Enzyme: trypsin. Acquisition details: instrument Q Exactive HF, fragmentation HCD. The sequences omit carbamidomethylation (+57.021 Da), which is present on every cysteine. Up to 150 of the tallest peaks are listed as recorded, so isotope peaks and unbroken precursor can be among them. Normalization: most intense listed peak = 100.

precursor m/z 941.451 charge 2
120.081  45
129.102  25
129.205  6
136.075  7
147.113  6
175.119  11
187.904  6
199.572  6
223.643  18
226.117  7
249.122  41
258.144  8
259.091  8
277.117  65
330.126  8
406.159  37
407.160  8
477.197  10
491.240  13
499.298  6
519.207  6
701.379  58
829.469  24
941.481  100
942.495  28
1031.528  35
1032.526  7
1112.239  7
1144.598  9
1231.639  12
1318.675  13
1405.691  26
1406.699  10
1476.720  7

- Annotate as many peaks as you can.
  277.12 -> b2, 701.38 -> y6, 120.08 -> Imm-F, 249.12 -> a2, 406.16 -> b3, 1031.53 -> y9, 1405.69 -> y13, 129.10 -> y1-H2O, 829.47 -> y7, 491.24 -> y4, 1318.68 -> y12, 1231.64 -> y11, 477.20 -> b4, 1406.70 -> y13+i, 1144.60 -> y10, 330.13 -> int(EEA), 407.16 -> b3+i, 259.09 -> int(EE), 258.14 -> y2-H2O, 1476.72 -> y14, 1032.53 -> y9+i, 147.11 -> y1

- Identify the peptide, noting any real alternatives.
  FEEASSSLSDKPLSQEK
Confidence in the match: almost certain, 99%

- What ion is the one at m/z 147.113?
  You are looking at y1 at m/z 147.113, which corresponds to the last residue (K), charge 1+.

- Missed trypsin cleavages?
  None present.

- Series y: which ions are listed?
  y1, y4, y6, y7, y9, y10, y11, y12, y13 and y14.

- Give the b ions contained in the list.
  b2, b3 and b4.